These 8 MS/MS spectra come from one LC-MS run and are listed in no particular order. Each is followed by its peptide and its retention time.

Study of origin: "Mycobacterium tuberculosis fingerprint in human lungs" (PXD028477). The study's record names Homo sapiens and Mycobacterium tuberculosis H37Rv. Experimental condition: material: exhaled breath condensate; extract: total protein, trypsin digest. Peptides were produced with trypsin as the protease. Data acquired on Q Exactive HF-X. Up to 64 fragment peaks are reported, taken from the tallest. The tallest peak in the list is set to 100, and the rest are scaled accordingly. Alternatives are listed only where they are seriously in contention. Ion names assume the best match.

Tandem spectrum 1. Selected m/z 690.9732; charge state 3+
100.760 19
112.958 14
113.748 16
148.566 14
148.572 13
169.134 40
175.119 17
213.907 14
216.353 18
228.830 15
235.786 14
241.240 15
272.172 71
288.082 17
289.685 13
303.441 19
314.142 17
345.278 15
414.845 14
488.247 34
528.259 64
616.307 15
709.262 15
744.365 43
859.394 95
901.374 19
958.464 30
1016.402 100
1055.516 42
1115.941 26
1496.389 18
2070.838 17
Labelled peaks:
- 175.119: y1 +R
- 272.172: y2 +P
- 488.247: y4 +SE
- 616.307: y5 +Q
- 744.365: y6 +Q
- 859.394: y7 +D
- 958.464: y8 +V
- 1055.516: y9 +P
- 528.259: b5
- 901.374: b10
- 1016.402: b11 +D
- 288.082: int DGD
Possible identities:
#1 GRGEQGGSDGDPVDQQSEPR | 0.99
Retention time: 13.9 min

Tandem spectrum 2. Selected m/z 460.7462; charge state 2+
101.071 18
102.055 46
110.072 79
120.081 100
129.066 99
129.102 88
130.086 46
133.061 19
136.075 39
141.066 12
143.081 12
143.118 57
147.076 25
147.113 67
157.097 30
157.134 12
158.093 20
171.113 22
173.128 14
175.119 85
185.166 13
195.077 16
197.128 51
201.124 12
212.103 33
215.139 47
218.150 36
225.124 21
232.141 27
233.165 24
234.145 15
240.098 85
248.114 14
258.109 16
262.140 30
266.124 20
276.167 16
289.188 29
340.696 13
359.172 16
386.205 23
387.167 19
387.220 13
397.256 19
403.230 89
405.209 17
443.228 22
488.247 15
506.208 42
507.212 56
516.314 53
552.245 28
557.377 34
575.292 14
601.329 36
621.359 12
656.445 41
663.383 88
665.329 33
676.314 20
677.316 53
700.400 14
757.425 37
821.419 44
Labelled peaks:
- 175.119: y1 +R
- 276.167: y2 +T
- 405.209: y3 +E
- 552.245: y4 +M(ox)
- 665.329: y5 +L
- 821.419: y7 +GV
- 157.097: b2 +VG
- 158.093: y1-NH3
- 488.247: y4-CH4SO
- 601.329: y5-CH4SO
- 700.400: y6-CH4SO
- 757.425: y7-CH4SO
- 129.102: a2
- 102.055: Imm-E
Possible identities:
#1 VGVLM(ox)ETR | 0.99
Retention time: 20.6 min

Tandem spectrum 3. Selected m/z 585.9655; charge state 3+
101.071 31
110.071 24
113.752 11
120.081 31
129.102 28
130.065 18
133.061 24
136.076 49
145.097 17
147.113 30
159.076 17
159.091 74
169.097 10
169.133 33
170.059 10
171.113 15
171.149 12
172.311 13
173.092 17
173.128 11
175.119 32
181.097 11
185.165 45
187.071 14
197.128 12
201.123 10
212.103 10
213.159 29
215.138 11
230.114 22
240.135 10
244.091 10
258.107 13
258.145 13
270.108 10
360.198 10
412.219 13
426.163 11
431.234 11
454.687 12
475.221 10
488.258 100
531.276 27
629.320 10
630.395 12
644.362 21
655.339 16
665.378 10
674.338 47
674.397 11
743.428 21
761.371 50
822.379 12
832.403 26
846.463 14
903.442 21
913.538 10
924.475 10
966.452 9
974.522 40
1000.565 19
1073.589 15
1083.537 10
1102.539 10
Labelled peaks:
- 175.119: y1 +R
- 360.198: y3 +AN
- 431.234: y4 +A
- 488.258: y5 +G
- 674.338: y6 +W
- 761.371: y7 +S
- 832.403: y8 +A
- 903.442: y9 +A
- 213.159: b2 +LV
- 655.339: b7
- 924.475: b10 +PTA
- 1083.537: y11-H2O
- 185.165: a2
- 212.103: int AAS-H2O
- 230.114: int AAS
- 244.091: int GGE
- 258.107: int GEA
- 101.071: Imm-Q
- 159.091: Imm-W
Possible identities:
#1 LVQGGEAPTAASWGAANR | 0.99
Retention time: 33.3 min

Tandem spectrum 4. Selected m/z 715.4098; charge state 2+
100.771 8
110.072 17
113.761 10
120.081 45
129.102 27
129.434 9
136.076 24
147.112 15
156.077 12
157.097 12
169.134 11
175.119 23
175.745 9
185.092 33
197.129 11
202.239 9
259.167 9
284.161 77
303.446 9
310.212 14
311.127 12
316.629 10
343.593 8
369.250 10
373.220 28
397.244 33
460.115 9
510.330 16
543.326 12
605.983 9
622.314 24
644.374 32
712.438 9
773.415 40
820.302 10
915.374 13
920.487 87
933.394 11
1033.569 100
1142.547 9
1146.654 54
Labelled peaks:
- 175.119: y1 +R
- 373.220: y3 +PT
- 543.326: y5 +GI
- 644.374: y6 +T
- 773.415: y7 +E
- 920.487: y8 +F
- 1033.569: y9 +L
- 1146.654: y10 +L
- 185.092: b2 +SP
- 284.161: b3 +V
- 397.244: b4 +L
- 510.330: b5 +L
- 157.097: a2
- 369.250: a4
- 169.134: int PV-CO
- 197.129: int PV
- 310.212: int PVL
- 120.081: Imm-F
Possible identities:
#1 SPVLLFETGIPTR | 0.99
Retention time: 60.8 min

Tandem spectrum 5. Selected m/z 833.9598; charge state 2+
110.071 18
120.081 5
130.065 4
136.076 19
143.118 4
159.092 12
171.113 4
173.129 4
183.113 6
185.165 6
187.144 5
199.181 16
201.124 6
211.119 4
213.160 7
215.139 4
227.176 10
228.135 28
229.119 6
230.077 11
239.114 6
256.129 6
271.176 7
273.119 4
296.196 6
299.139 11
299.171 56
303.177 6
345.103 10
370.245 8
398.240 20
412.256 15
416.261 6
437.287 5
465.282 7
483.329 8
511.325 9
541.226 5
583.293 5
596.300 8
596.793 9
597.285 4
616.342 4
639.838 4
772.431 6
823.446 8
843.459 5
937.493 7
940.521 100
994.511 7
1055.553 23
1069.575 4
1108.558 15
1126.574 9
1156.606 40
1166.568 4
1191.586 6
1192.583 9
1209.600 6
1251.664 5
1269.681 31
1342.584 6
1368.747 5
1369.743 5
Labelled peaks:
- 303.177: y3 +AGR
- 416.261: y4 +I
- 616.342: y6 +AE
- 772.431: y8 +GV
- 843.459: y9 +A
- 940.521: y10 +P
- 1055.553: y11 +D
- 1156.606: y12 +T
- 1269.681: y13 +L
- 1368.747: y14 +V
- 228.135: b3 +GAV
- 299.171: b4 +A
- 398.240: b5 +V
- 511.325: b6 +L
- 1251.664: b14
- 271.176: a4
- 370.245: a5
- 483.329: a6
- 143.118: int AV-CO
- 171.113: int AV
- 185.165: int VL-CO
- 187.144: int LT-CO
- 213.160: int VL
- 215.139: int LT
- 1369.743: y14 13C
Possible identities:
#1 GAVAVLTDPAGVAEIAGR | 0.99
Retention time: 56.9 min

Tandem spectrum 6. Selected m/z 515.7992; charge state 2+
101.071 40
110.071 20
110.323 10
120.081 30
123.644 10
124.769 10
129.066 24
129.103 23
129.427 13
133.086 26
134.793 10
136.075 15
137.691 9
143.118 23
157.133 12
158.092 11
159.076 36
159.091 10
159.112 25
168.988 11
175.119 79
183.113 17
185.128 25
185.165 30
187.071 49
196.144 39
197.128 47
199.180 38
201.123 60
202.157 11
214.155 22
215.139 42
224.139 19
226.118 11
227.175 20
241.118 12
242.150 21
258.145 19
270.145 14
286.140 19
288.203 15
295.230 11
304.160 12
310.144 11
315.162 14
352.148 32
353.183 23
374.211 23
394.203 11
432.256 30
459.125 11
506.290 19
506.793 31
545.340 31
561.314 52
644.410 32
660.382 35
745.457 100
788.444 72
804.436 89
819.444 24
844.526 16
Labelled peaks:
- 175.119: y1 +R
- 288.203: y2 +I
- 432.256: y4 +SG
- 545.340: y5 +L
- 644.410: y6 +V
- 745.457: y7 +T
- 844.526: y8 +V
- 187.071: b2 +DA
- 286.140: b3 +V
- 158.092: y1-NH3
- 159.076: a2
- 258.145: a3
- 506.793: prec-H2O++
Possible identities:
#1 DAVTVLSGIR | 0.99
Retention time: 46.2 min

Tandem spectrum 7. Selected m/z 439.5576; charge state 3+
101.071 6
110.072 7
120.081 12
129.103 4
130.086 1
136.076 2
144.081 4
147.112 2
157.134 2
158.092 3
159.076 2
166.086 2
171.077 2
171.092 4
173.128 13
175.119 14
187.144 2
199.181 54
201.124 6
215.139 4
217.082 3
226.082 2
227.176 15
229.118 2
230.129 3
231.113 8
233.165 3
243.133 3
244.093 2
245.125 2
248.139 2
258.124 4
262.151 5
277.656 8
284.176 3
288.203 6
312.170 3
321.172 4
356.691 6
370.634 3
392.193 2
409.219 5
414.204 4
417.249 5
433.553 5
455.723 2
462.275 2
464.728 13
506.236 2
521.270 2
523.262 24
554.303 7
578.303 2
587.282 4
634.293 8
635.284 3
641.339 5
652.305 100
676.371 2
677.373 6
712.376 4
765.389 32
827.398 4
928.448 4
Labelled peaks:
- 175.119: y1 +R
- 288.203: y2 +L
- 417.249: y3 +E
- 554.303: y4 +H
- 277.656: y4++
- 641.339: y5 +S
- 321.172: y5++
- 712.376: y6 +A
- 356.691: y6++
- 827.398: y7 +D
- 414.204: y7++
- 928.448: y8 +T
- 464.728: y8++
- 521.270: y9++ +I
- 158.092: y1-NH3
- 312.170: y5-H2O++
- 455.723: y8-H2O++
- 258.124: b2-H2O
- 587.282: b5-H2O
- 101.071: a1
- 248.139: a2
- 433.553: prec-H2O+++
- 110.072: Imm-H
- 120.081: Imm-F
Possible identities:
#1 QFITDASHELR | 0.99
Retention time: 28.8 min

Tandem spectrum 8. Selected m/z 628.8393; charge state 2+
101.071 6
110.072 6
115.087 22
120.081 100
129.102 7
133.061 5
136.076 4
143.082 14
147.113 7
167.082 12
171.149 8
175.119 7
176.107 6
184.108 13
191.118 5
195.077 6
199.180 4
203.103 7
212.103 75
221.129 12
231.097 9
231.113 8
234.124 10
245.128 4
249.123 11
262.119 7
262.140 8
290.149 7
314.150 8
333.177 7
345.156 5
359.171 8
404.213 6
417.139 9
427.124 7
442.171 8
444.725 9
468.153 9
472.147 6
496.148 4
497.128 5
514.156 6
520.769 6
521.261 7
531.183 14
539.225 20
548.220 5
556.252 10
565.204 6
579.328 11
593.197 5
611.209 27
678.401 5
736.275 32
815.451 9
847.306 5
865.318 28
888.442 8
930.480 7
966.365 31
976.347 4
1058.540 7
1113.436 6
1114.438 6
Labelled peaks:
- 175.119: y1 +R
- 579.328: y5
- 678.401: y6 +V
- 815.451: y7 +H
- 930.480: y8 +D
- 1058.540: y9 +Q
- 290.149: b5++
- 520.769: y9-H2O++
- 521.261: y9-NH3++
- 171.149: a2
- 101.071: Imm-Q
- 110.072: Imm-H
- 120.081: Imm-F
Possible identities:
#1 VVQDHVASVFR | 0.99
Retention time: 25.3 min